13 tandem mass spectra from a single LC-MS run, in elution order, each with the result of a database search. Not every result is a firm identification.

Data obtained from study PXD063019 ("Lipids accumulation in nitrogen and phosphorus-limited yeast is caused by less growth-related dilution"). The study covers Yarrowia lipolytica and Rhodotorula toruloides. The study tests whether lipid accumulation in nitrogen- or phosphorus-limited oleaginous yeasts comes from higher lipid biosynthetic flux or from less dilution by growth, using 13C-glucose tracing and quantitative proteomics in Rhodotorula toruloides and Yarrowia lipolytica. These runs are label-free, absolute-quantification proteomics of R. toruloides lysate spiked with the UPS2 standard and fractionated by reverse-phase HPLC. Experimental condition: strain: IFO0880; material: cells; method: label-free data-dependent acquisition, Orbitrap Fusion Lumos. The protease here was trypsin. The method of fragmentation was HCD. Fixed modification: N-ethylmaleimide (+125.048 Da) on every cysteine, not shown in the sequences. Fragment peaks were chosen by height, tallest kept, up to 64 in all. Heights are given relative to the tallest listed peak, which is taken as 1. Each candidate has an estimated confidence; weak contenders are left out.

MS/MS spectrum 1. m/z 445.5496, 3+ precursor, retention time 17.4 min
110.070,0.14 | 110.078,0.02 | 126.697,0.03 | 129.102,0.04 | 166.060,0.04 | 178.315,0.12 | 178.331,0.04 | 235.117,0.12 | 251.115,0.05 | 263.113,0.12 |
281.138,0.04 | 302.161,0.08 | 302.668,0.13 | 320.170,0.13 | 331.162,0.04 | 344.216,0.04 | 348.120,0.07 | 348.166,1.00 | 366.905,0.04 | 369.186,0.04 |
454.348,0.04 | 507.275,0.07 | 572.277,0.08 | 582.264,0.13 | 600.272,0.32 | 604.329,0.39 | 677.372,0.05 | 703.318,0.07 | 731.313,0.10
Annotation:
y5	507.28
y6 +P	604.33
y6^2	302.67
b3 +RPD	369.19
b6 +GSS	600.27
b7 +M	731.31
y1-H2O	129.10
b6-H2O	582.26
a6	572.28
a7	703.32
Best match: RPDGSSMPSTATK
Est. probability: 90%
Modified residues: none; Monoisotopic mass: 1333.6296 Da; Mass error: -2.0 ppm; Measured neutral mass: 1333.627 Da

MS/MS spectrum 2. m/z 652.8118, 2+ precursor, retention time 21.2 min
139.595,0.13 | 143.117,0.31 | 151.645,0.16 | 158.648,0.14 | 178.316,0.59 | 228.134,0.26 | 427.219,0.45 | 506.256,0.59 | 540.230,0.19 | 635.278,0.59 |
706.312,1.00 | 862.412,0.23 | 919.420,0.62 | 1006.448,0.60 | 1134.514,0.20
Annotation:
y7	635.28
y8 +A	706.31
y10 +GV	862.41
y11 +G	919.42
y12 +S	1006.45
y14 +GA	1134.51
b3 +GIG	228.13
a2	143.12
Best match: GIGASGGVAGGGSSDR
Est. probability: 90%
Modified residues: none; Monoisotopic mass: 1303.6117 Da; Mass error: -2.0 ppm; Measured neutral mass: 1303.609 Da

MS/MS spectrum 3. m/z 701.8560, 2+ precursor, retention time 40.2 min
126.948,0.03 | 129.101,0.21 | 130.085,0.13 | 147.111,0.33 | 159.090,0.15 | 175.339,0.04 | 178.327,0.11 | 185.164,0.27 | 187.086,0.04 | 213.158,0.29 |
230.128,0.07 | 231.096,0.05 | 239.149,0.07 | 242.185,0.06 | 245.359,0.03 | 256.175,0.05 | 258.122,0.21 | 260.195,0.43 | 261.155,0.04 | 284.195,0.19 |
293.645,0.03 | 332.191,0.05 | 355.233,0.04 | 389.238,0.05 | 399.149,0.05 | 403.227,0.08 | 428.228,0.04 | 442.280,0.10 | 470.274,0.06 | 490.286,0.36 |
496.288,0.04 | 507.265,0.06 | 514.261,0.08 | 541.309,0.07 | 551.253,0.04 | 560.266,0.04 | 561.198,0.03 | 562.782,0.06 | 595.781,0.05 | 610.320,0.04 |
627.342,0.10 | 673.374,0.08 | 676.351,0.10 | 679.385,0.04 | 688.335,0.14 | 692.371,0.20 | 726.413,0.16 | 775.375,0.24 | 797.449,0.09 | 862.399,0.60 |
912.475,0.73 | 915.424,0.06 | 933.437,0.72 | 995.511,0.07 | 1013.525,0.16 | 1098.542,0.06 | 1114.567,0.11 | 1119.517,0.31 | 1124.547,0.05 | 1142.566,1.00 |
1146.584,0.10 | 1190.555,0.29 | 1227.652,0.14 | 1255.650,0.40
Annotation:
y1 +K	147.11
y3 +GG	261.16
y4 +A	332.19
y5 +A	403.23
y8 +GNN	688.34
y9 +S	775.38
y10 +S	862.40
y11 +A	933.44
y12 +W	1119.52
y12^2	560.27
y13 +A	1190.56
y13^2	595.78
b2 +VL	213.16
b3 +A	284.20
b4 +W	470.27
b5 +A	541.31
b12	1142.57
y1-H2O	129.10
y1-NH3	130.09
y11-H2O	915.42
y12-H2O^2	551.25
b12-H2O	1124.55
a2	185.16
a4	442.28
a12	1114.57
AW-CO internal	230.13
AW internal	258.12
Imm-W	159.09
Best match: VLAWASSGNNAAGGK
Est. probability: 99%
Modified residues: none; Monoisotopic mass: 1401.7001 Da; Mass error: -1.9 ppm; From protein: 3'-5' exonuclease domain-containing protein (FGENESH: predicted gene_2.234, A0A0K3C696); Measured neutral mass: 1401.697 Da
Probable co-eluting peptide: VREEIVADTELK [z=2] - b2 256.18, y2 260.20, y3 389.24, y4 490.29, b4 514.26, b5 627.34, y6 676.35, b6 726.41, b7 797.45, b8 912.48, b9 1013.53, y10 1146.58, b11 1255.65

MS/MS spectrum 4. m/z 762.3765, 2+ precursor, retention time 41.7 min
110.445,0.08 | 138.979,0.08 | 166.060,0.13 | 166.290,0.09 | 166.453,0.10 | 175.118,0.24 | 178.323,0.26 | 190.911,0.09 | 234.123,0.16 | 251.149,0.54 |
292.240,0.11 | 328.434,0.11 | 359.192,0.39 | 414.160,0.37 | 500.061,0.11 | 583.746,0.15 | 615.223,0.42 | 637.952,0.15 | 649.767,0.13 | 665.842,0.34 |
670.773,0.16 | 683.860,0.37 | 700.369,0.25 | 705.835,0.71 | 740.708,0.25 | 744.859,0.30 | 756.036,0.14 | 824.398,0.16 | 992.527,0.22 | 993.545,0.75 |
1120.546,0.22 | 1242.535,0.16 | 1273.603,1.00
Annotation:
y3 +PDK	359.19
y6 +PPF	700.37
y12	1273.60
y13^2 +H	705.84
b2 +LH	251.15
b8	824.40
DNSP internal	414.16
Best match: LHGSLDNSPPFPDK
Est. probability: 90%
Modified residues: none; Monoisotopic mass: 1522.7416 Da; Mass error: -2.1 ppm; Measured neutral mass: 1522.738 Da

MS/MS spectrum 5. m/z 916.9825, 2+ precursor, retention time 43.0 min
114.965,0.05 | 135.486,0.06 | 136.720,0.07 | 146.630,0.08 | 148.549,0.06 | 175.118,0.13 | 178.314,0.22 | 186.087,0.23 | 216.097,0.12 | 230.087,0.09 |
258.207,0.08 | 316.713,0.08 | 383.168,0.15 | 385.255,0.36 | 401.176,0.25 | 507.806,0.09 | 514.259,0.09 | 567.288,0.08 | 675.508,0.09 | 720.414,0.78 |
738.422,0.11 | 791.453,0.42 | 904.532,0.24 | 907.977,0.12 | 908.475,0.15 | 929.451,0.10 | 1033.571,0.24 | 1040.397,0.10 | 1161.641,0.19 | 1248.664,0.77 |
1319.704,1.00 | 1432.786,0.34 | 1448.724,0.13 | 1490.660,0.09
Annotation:
y1 +R	175.12
y3 +PI	385.26
y6 +PTH	720.41
y7 +A	791.45
y8 +L	904.53
y9 +E	1033.57
y10 +Q	1161.64
y11 +S	1248.66
y12 +A	1319.70
y13 +I	1432.79
b2 +NA	186.09
b4 +SQ	401.18
b5 +I	514.26
b4-H2O	383.17
b6-H2O	567.29
precursor-H2O^2	907.98
precursor-NH3^2	908.48
SQ internal	216.10
Best match: NASQIASQELAPTHPIR
Est. probability: 99%
Modified residues: none; Monoisotopic mass: 1831.9541 Da; Mass error: -2.0 ppm; Measured neutral mass: 1831.950 Da

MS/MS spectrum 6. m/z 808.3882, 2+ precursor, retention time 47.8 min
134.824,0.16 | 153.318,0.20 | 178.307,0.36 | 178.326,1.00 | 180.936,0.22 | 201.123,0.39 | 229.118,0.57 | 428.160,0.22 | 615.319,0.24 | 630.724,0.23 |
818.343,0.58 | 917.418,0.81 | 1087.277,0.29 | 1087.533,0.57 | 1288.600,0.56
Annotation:
y8	818.34
y9 +V	917.42
y13	1288.60
b2 +DL	229.12
b11	1087.53
a2	201.12
Best match: DLVSNGLVSSDGMHGK
Est. probability: 90%
Modified residues: none; Monoisotopic mass: 1614.7672 Da; Mass error: -3.3 ppm; Measured neutral mass: 1614.762 Da

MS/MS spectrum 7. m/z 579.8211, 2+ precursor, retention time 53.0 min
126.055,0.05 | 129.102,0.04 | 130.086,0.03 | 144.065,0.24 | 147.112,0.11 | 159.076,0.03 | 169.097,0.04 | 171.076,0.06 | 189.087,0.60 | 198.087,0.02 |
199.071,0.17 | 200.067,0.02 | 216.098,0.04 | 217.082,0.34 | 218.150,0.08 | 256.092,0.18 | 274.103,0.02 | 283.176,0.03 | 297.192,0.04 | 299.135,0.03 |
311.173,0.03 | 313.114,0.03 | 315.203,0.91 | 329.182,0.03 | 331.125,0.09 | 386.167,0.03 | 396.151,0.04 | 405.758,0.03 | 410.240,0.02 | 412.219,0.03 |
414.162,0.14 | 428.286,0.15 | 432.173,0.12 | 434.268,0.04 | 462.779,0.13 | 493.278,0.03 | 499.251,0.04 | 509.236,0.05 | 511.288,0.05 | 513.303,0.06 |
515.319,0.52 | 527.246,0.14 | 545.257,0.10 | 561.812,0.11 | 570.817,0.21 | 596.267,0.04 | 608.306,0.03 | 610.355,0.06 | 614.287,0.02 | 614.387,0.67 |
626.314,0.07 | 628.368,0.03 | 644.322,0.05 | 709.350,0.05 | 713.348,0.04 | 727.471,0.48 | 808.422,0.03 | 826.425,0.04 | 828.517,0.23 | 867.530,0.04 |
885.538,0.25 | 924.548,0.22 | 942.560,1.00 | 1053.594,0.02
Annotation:
y1 +K	147.11
y2 +A	218.15
y3 +P	315.20
y4 +L	428.29
y5 +S	515.32
y6 +V	614.39
y7 +L	727.47
y8 +T	828.52
y9 +G	885.54
y10 +G	942.56
b2 +DT	217.08
b3 +G	274.10
b4 +G	331.13
b5 +T	432.17
b6 +L	545.26
b7 +V	644.32
y1-H2O	129.10
y1-NH3	130.09
y3-H2O	297.19
y8-H2O^2	405.76
y9-H2O	867.53
y9-H2O^2	434.27
y10-H2O	924.55
y10-H2O^2	462.78
y11-H2O^2	513.30
b2-H2O	199.07
b3-H2O	256.09
b4-H2O	313.11
b5-H2O	414.16
b6-H2O	527.25
b7-H2O	626.31
b8-H2O	713.35
b9-H2O	826.43
a2	189.09
precursor-H2O^2	570.82
TG internal	159.08
PA internal	169.10
TGG-H2O internal	198.09
TGG internal	216.10
GGTL internal	329.18
Best match: DTGGTLVSLPAK
Est. probability: 99%
Modified residues: none; Monoisotopic mass: 1157.6292 Da; Mass error: -1.3 ppm; Measured neutral mass: 1157.628 Da

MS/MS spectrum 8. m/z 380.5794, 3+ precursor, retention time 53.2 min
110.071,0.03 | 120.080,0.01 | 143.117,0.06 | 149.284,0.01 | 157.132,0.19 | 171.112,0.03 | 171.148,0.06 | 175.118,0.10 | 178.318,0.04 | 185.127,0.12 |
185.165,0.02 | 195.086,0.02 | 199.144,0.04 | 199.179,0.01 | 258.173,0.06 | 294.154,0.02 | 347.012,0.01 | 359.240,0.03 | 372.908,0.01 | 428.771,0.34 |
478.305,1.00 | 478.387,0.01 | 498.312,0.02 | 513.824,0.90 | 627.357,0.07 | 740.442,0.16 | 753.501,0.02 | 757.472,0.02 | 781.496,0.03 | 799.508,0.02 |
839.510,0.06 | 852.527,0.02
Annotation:
y1 +R	175.12
y3 +LA	359.24
y4^2 +R	258.17
y6 +IE	757.47
y7^2 +V	428.77
y8^2 +V	478.31
y9^2 +A	513.82
b2 +LA	185.13
b7	781.50
y4-NH3	498.31
y5-NH3	627.36
y6-NH3	740.44
y7-NH3	839.51
a2	157.13
a7	753.50
AV-CO internal	143.12
AV internal	171.11
VV-CO internal	171.15
VV internal	199.14
Best match: LAVVIERLAR
Est. probability: 99%
Modified residues: none; Monoisotopic mass: 1138.7186 Da; Mass error: -2.0 ppm; Measured neutral mass: 1138.716 Da

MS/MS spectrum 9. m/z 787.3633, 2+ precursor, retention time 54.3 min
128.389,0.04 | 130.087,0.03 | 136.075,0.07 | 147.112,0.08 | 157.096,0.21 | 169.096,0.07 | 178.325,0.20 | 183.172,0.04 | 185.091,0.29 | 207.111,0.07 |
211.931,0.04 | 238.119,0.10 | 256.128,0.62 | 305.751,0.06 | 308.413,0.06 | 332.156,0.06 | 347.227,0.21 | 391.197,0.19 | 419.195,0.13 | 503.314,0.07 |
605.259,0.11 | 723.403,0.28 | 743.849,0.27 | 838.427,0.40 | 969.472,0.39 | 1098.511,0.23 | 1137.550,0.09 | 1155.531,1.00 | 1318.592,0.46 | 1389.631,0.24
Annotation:
y1 +K	147.11
y3 +SL	347.23
y5 +GV	503.31
y7 +GY	723.40
y8 +D	838.43
y9 +M	969.47
y10 +E	1098.51
y11 +G	1155.53
y12 +Y	1318.59
y13 +A	1389.63
y14^2 +P	743.85
b2 +SP	185.09
b3 +A	256.13
b4 +Y	419.20
b6 +GE	605.26
y1-NH3	130.09
b3-H2O	238.12
a2	157.10
a4	391.20
PA internal	169.10
Imm-Y	136.08
Best match: SPAYGEMDGYGVSLK
Est. probability: 99%
Modified residues: none; Monoisotopic mass: 1572.7130 Da; Mass error: -0.6 ppm; Measured neutral mass: 1572.712 Da

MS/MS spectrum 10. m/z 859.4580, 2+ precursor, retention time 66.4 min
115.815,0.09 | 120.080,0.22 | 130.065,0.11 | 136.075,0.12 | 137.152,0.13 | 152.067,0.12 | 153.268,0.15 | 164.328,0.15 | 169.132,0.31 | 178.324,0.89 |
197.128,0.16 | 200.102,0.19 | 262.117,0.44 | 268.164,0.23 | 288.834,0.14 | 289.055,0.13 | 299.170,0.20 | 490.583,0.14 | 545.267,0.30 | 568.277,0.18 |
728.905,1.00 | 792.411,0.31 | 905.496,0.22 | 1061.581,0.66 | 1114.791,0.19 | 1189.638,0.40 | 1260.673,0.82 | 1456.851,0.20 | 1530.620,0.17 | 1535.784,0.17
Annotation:
y8	792.41
y9 +L	905.50
y11 +GV	1061.58
y12 +Q	1189.64
y13 +A	1260.67
y15^2 +PV	728.91
b2 +FN	262.12
PV-CO internal	169.13
PV internal	197.13
AQ internal	200.10
PVA internal	268.16
VAQ internal	299.17
Imm-F	120.08
Best match: FNPVAQGVLATASTDVK
Est. probability: 90%
Modified residues: none; Monoisotopic mass: 1716.9046 Da; Mass error: -1.9 ppm; Measured neutral mass: 1716.901 Da

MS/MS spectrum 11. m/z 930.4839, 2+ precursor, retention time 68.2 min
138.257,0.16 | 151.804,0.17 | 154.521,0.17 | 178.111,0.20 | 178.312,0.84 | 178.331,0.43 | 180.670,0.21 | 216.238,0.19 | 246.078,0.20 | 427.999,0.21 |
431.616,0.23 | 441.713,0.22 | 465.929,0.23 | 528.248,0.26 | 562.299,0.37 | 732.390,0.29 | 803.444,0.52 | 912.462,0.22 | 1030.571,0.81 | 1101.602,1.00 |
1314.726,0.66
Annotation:
y6	562.30
y9 +AGI	803.44
y12 +GGI	1030.57
y13 +A	1101.60
y16 +GGV	1314.73
b7-H2O	528.25
Best match: TATSGGAGGVAGGIAGIGGGLMK
Est. probability: 60%
Alternative assignments: something else (prob. 40%)
Measured neutral mass: 1858.953 Da

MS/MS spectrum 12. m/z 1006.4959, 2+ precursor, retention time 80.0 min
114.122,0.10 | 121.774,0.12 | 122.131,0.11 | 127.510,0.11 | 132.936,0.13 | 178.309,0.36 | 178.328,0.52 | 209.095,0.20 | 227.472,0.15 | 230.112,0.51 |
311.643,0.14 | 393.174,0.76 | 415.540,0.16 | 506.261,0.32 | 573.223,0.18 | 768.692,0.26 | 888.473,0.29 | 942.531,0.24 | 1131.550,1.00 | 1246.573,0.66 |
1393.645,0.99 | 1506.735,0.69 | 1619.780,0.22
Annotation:
y8	888.47
y11 +GGE	1131.55
y12 +D	1246.57
y13 +F	1393.65
y14 +L	1506.74
b2 +TQ	230.11
b3 +Y	393.17
b4 +I	506.26
Best match: TQYILFDGGEGTWGQIAR
Est. probability: 90%
Modified residues: none; Monoisotopic mass: 2010.9799 Da; Mass error: -1.3 ppm; Measured neutral mass: 2010.977 Da

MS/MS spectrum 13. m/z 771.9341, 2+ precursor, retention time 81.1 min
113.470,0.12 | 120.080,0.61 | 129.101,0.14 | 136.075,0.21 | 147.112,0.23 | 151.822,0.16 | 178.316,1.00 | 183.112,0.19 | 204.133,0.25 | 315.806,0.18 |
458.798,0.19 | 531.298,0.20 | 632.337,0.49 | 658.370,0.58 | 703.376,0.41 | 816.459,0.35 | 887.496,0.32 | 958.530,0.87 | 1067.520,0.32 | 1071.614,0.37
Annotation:
y1 +K	147.11
y2 +G	204.13
y7	632.34
y8 +A	703.38
y9 +I	816.46
y10 +A	887.50
y11 +A	958.53
y12 +L	1071.61
y14^2 +PF	658.37
y1-H2O	129.10
Imm-F	120.08
Best match: LNPFLAAIAGQGSVGK
Est. probability: 99%
Modified residues: none; Monoisotopic mass: 1541.8566 Da; Mass error: -1.9 ppm; Measured neutral mass: 1541.854 Da